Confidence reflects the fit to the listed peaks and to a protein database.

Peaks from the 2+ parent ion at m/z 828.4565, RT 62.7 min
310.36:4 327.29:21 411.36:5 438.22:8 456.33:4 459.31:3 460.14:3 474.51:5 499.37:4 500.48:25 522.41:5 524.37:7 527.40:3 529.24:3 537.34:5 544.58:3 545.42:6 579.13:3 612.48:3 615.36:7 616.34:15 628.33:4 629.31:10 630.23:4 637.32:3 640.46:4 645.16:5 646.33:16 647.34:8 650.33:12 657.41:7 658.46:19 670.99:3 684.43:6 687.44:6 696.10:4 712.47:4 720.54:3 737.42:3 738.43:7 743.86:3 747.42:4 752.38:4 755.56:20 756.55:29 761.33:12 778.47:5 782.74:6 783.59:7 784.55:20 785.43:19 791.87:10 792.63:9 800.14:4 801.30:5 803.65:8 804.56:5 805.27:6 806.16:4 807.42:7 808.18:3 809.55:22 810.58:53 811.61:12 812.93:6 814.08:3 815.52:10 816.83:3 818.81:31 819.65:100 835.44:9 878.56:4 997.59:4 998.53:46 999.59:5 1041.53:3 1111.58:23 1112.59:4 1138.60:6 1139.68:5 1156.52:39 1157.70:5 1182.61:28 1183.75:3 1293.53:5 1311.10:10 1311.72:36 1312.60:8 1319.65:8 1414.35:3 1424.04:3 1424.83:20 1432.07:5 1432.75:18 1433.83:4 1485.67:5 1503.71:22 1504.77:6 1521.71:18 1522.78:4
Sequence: K[+6.0201]PLEALYGYDYLAK[+6.0201], probability 99%
Theoretical neutral mass: 1654.9009 Da
Mass error: -1.5 ppm
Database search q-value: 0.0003
Protein: Serine hydrolase BPHL (Bphl, Q8R164)
Neutral mass: 1654.898 Da
Residues the ladder does not order: none
Peaks accounted for:
y4: 500.48
y5: 615.36
y6: 778.47
y7: 835.44
y8: 998.53
y9: 1111.58
y10: 1182.61
y11: 1311.72
y12: 1424.83
y13: 1521.71
b5: 545.42
b6: 658.46
b8: 878.56
b9: 1041.53
b10: 1156.52
b11: 1319.65
b12: 1432.75
b13: 1503.71
b3-H2O: 327.29
b4-H2O: 456.33
b5-H2O: 527.40
b6-H2O: 640.46
b7-H2O: 803.65
b10-H2O: 1138.60
y6-NH3 or y13++: 761.33
p-H2O++: 819.65
y8 iso1: 999.59
y9 iso1: 1112.59
b10 iso1: 1157.70
y10 iso1: 1183.75
y11 iso1: 1312.60
b12 iso1: 1433.83
y13 iso1: 1522.78

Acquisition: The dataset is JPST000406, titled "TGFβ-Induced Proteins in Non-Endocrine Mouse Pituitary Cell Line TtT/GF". Material from Mus musculus was analysed. Sample details: strain: TtT/GF; material: cultured cells; silac mix: vehicle (light) and SB431542 TGFβ receptor I inhibitor (heavy); fraction: fraction 10. Peptides were generated by digestion with trypsin. Run on LTQ Orbitrap. Low-resolution MS/MS; allow 0.5 m/z on fragment masses.